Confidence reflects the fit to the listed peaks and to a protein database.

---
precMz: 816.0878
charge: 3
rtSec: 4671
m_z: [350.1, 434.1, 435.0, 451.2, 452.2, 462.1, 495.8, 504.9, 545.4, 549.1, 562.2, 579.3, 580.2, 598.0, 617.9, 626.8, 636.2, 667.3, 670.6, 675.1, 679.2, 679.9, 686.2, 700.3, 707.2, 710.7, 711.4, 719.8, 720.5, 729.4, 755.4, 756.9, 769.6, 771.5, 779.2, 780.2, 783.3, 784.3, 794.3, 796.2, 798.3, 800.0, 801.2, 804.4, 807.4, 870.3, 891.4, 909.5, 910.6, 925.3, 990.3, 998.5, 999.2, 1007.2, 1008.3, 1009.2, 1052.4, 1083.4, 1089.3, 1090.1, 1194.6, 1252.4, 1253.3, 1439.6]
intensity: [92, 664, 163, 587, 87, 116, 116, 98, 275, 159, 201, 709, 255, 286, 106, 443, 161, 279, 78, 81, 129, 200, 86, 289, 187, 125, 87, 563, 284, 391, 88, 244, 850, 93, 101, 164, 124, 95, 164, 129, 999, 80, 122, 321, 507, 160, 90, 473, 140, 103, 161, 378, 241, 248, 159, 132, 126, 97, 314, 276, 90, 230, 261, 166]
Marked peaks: 769.6 b13++, 579.3 y2, 434.1 b1, 451.2 y1, 719.8 b12++, 909.5 y5, 626.8 b11++, 729.4 y9++, 998.5 b17++, 1089.3 b10, 1090.1 b10 isotope, 545.4 b10++, 580.2 y2 isotope, 1007.2 y17++, 1252.4 b11, 562.2 y2-NH3, 707.2 y3, 794.3 y4, 435.0 b1 isotope, 990.3 b9, 870.3 b15++, 910.6 y5 isotope, 679.2 y8++, 710.7 b12-H2O++, 801.2 b6-H2O, 495.8 b9++, 925.3 b16-H2O++, 504.9 y6++, 1194.6 y7, 891.4 y5-H2O, 452.2 y1 isotope, 675.1 b4, 670.6 y8-H2O++
Proposed sequence: [TMTpro]-EPGSGSGGGVYWVDSQQK[TMTpro]
Chance of being right: 0.99
Modifications: a TMTpro tag on the N-terminus and a TMTpro tag on K18
Theoretical neutral mass: 2445.2421 Da
Cleavages seen: 11 of 17
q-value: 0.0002
Species: Homo sapiens
Observed mass: 2445.242 Da
Residues whose order the peaks leave open: P2-S4, G5-G9

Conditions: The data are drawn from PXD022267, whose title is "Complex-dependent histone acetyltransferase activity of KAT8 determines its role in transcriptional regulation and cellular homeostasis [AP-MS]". The sample comes from Homo sapiens. Sample details: strain: THP-1; material: cells, anti-FLAG immunoprecipitate; treatment: anti-FLAG pull-down; mixed bait: parental, FLAG-KANSL2, FLAG-KANSL3, FLAG-KAT8. Proteins were subjected to digestion with trypsin. Which instrument and fragmentation? Orbitrap Fusion Lumos and CID. The fragment scans are low resolution (about ±0.5 m/z).